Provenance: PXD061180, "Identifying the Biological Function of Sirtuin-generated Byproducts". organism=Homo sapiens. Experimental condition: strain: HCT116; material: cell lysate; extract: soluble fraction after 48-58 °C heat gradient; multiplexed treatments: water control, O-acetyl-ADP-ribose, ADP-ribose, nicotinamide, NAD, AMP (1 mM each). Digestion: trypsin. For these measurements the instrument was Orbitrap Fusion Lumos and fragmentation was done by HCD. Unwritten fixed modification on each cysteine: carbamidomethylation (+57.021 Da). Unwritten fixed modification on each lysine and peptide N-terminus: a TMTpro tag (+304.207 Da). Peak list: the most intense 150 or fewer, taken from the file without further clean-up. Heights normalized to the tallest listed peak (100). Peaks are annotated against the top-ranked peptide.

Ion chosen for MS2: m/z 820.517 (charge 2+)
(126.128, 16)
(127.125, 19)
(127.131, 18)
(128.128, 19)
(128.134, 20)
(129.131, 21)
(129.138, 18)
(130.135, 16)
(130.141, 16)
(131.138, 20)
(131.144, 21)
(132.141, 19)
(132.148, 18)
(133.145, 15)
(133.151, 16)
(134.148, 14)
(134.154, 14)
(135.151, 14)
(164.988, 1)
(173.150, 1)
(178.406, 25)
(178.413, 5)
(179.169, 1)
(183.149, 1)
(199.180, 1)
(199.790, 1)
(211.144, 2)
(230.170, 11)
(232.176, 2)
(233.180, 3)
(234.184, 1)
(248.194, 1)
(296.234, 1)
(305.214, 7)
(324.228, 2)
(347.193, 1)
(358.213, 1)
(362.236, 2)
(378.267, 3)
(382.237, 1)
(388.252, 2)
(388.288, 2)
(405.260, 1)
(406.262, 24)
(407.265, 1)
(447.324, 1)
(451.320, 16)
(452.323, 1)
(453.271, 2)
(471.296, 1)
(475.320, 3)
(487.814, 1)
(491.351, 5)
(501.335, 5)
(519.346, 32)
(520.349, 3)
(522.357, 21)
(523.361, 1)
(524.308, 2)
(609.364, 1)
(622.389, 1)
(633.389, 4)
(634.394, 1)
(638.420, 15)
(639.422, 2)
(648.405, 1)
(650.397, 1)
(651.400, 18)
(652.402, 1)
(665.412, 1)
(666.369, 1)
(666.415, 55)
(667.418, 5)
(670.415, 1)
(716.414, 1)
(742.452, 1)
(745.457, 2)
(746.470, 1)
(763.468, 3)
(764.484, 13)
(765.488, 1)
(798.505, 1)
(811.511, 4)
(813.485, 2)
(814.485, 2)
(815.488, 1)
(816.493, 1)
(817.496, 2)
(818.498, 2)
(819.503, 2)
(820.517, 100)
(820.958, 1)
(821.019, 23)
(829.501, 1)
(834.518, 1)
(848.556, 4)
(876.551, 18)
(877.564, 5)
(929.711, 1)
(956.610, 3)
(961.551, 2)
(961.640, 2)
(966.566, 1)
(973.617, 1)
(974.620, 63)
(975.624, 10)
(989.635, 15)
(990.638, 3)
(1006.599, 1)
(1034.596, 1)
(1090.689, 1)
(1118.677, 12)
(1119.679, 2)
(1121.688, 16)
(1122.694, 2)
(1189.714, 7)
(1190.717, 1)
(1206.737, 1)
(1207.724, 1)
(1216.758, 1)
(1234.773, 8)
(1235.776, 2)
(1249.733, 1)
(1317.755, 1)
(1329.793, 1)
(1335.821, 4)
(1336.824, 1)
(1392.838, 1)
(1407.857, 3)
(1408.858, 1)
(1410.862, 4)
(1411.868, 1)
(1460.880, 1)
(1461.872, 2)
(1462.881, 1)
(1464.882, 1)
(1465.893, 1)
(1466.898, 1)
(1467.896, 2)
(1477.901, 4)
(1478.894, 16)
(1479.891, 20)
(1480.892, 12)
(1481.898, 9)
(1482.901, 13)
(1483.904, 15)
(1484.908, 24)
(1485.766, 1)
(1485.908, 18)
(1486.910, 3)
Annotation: 451.320 -> y1 | 522.357 -> y2 | 651.400 -> y3 | 764.484 -> y4 | 974.620 -> y6 | 487.814 -> y6++ | 1121.688 -> y7 | 1234.773 -> y8 | 406.262 -> b1 | 519.346 -> b2 | 666.415 -> b3 | 763.468 -> b4 | 876.551 -> b5 | 989.635 -> b6 | 1118.677 -> b7 | 1189.714 -> b8 | 633.389 -> y3-H2O | 746.470 -> y4-H2O | 956.610 -> y6-H2O | 1216.758 -> y8-H2O | 501.335 -> b2-H2O | 648.405 -> b3-H2O | 745.457 -> b4-H2O | 378.267 -> a1 | 491.351 -> a2 | 638.420 -> a3 | 848.556 -> a5 | 961.640 -> a6 | 1090.689 -> a7 | 811.511 -> p-H2O++ | 820.517 -> p++ | 183.149 -> int. PL-CO | 211.144 -> int. PL | 324.228 -> int. PLI | 358.213 -> int. LFP | 453.271 -> int. PLIE | 471.296 -> int. LFPL | 524.308 -> int. PLIEA | 305.214 -> intact tag | 126.128 -> reporter | 127.125 -> reporter | 127.131 -> reporter | 128.128 -> reporter | 128.134 -> reporter | 129.131 -> reporter | 129.138 -> reporter | 130.135 -> reporter | 130.141 -> reporter | 131.138 -> reporter | 131.144 -> reporter | 132.141 -> reporter | 132.148 -> reporter | 133.145 -> reporter | 133.151 -> reporter | 134.148 -> reporter | 134.154 -> reporter | 135.151 -> reporter | 407.265 -> b1 13C | 452.323 -> y1 13C | 520.349 -> b2 13C | 523.361 -> y2 13C | 634.394 -> y3-H2O 13C | 639.422 -> a3 13C | 652.402 -> y3 13C | 667.418 -> b3 13C | 765.488 -> y4 13C | 821.019 -> p++ 13C | 975.624 -> y6 13C | 990.638 -> b6 13C | 1119.679 -> b7 13C | 1122.694 -> y7 13C | 1190.717 -> b8 13C | 1235.776 -> y8 13C
Peptide candidates:
#1 TLFPLIEAK [99%]
Elemental formula: C66[13C]14H132N12[15N]4O19
Theoretical neutral mass: 1639.0206 Da
Matched intensity: 77%
Bond coverage: 8 of 8
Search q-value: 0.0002
Source protein: X-ray repair cross-complementing protein 5 (XRCC5, P13010)
Protein's organism: Homo sapiens
Order not fixed by the main ion series: none